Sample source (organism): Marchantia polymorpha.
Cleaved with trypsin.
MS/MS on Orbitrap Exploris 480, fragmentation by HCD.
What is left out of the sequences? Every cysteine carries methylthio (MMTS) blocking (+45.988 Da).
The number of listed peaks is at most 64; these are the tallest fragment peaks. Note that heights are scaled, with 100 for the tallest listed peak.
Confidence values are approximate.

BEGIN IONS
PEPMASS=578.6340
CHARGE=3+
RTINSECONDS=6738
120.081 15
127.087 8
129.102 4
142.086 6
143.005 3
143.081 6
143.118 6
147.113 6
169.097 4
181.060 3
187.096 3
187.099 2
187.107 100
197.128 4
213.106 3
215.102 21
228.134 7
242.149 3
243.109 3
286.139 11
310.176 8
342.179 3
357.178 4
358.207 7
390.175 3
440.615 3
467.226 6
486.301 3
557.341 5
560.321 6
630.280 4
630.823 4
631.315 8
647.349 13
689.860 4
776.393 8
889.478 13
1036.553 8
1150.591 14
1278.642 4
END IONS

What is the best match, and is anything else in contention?
DVAAVQNFLESHLYK, 0.99

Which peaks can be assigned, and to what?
{"147.113": "y1", "310.176": "y2", "560.321": "y4", "647.349": "y5", "776.393": "y6", "889.478": "y7", "1036.553": "y8", "1150.591": "y9", "1278.642": "y10", "215.102": "b2", "286.139": "b3", "357.178": "b4", "129.102": "y1-H2O", "630.823": "y10-H2O^2", "631.315": "y10-NH3^2", "187.107": "a2", "143.081": "internal AA", "228.134": "internal VQ", "242.149": "internal VAA", "243.109": "internal QN", "342.179": "internal VQN", "390.175": "internal QNF", "467.226": "internal LESH", "120.081": "F immonium"}

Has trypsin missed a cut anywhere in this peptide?
The peptide contains none.

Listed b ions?
b2, b3 and b4.

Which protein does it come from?
Lipoxygenase (AXG93_4776s1140, A0A176VTJ9), residues 404 to 418.